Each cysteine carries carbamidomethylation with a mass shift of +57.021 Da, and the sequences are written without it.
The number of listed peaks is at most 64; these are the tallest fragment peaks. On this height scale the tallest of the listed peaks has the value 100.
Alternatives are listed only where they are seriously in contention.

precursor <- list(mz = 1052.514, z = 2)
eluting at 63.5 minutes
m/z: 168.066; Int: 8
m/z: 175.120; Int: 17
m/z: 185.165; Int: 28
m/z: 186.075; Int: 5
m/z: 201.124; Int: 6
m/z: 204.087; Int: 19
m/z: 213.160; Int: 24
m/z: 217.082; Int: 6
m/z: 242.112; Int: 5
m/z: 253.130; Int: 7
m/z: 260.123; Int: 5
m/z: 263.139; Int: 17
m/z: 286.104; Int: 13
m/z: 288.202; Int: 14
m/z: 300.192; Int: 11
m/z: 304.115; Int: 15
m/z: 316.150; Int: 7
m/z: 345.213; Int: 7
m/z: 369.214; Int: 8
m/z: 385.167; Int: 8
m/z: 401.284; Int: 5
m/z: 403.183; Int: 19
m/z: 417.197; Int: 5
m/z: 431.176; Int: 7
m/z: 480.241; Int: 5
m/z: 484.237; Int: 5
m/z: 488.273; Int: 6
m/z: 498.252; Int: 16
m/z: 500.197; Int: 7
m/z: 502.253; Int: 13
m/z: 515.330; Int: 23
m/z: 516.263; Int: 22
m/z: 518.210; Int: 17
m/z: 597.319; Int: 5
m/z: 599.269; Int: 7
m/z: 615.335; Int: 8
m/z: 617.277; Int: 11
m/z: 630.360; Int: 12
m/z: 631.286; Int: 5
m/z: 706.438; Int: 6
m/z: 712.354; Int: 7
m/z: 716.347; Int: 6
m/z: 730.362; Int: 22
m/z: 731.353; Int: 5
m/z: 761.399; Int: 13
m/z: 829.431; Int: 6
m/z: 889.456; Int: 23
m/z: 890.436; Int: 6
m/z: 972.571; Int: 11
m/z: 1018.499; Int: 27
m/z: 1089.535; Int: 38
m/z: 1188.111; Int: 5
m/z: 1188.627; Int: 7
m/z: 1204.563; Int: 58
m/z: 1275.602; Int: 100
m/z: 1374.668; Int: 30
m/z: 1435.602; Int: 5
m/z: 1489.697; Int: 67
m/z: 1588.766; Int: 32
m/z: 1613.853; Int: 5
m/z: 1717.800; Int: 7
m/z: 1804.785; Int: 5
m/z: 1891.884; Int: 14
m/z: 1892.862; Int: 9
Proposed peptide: VISSEVDVADAEQMDNILR, 0.99
Mods: none
Elemental formula: C87H146N24O34S
Backbone bonds with an ion: 17 of 18
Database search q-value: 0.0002
Protein: Uncharacterized protein (PSYICH_LOCUS5550, A0A9P0GCF3)
Protein's organism: Psylliodes chrysocephalus
Precursor neutral mass: 2103.013 Da
Fragment annotation:
m/z: 168.066; Int: 8 (unassigned)
m/z: 175.120; Int: 17 (y1)
m/z: 185.165; Int: 28 (a2)
m/z: 186.075; Int: 5 (unassigned)
m/z: 201.124; Int: 6 (internal-IS)
m/z: 204.087; Int: 19 (unassigned)
m/z: 213.160; Int: 24 (b2)
m/z: 217.082; Int: 6 (internal-SE)
m/z: 242.112; Int: 5 (unassigned)
m/z: 253.130; Int: 7 (unassigned)
m/z: 260.123; Int: 5 (unassigned)
m/z: 263.139; Int: 17 (unassigned)
m/z: 286.104; Int: 13 (internal-SSE-H2O)
m/z: 288.202; Int: 14 (y2)
m/z: 300.192; Int: 11 (b3)
m/z: 304.115; Int: 15 (internal-SSE)
m/z: 316.150; Int: 7 (internal-SEV)
m/z: 345.213; Int: 7 (unassigned)
m/z: 369.214; Int: 8 (b4-H2O)
m/z: 385.167; Int: 8 (unassigned)
m/z: 401.284; Int: 5 (y3)
m/z: 403.183; Int: 19 (internal-SSEV)
m/z: 417.197; Int: 5 (internal-ISSE)
m/z: 431.176; Int: 7 (internal-SEVD)
m/z: 480.241; Int: 5 (unassigned)
m/z: 484.237; Int: 5 (unassigned)
m/z: 488.273; Int: 6 (a5)
m/z: 498.252; Int: 16 (b5-H2O)
m/z: 500.197; Int: 7 (unassigned)
m/z: 502.253; Int: 13 (unassigned)
m/z: 515.330; Int: 23 (y4)
m/z: 516.263; Int: 22 (b5)
m/z: 518.210; Int: 17 (unassigned)
m/z: 597.319; Int: 5 (b6-H2O)
m/z: 599.269; Int: 7 (unassigned)
m/z: 615.335; Int: 8 (b6)
m/z: 617.277; Int: 11 (unassigned)
m/z: 630.360; Int: 12 (y5)
m/z: 631.286; Int: 5 (unassigned)
m/z: 706.438; Int: 6 (unassigned)
m/z: 712.354; Int: 7 (b7-H2O)
m/z: 716.347; Int: 6 (unassigned)
m/z: 730.362; Int: 22 (b7)
m/z: 731.353; Int: 5 (unassigned)
m/z: 761.399; Int: 13 (y6)
m/z: 829.431; Int: 6 (b8)
m/z: 889.456; Int: 23 (y7)
m/z: 890.436; Int: 6 (unassigned)
m/z: 972.571; Int: 11 (unassigned)
m/z: 1018.499; Int: 27 (y8)
m/z: 1089.535; Int: 38 (y9)
m/z: 1188.111; Int: 5 (unassigned)
m/z: 1188.627; Int: 7 (unassigned)
m/z: 1204.563; Int: 58 (y10)
m/z: 1275.602; Int: 100 (y11)
m/z: 1374.668; Int: 30 (y12)
m/z: 1435.602; Int: 5 (unassigned)
m/z: 1489.697; Int: 67 (y13)
m/z: 1588.766; Int: 32 (y14)
m/z: 1613.853; Int: 5 (unassigned)
m/z: 1717.800; Int: 7 (y15)
m/z: 1804.785; Int: 5 (unassigned)
m/z: 1891.884; Int: 14 (y17)
m/z: 1892.862; Int: 9 (unassigned)

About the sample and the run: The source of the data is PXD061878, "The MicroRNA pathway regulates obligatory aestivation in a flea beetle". Sample source (organism): Psylliodes chrysocephalus. Sample conditions: material: whole body, adult females (pool of 4). Enzyme: trypsin. Spectra from Q Exactive, fragmentation method HCD.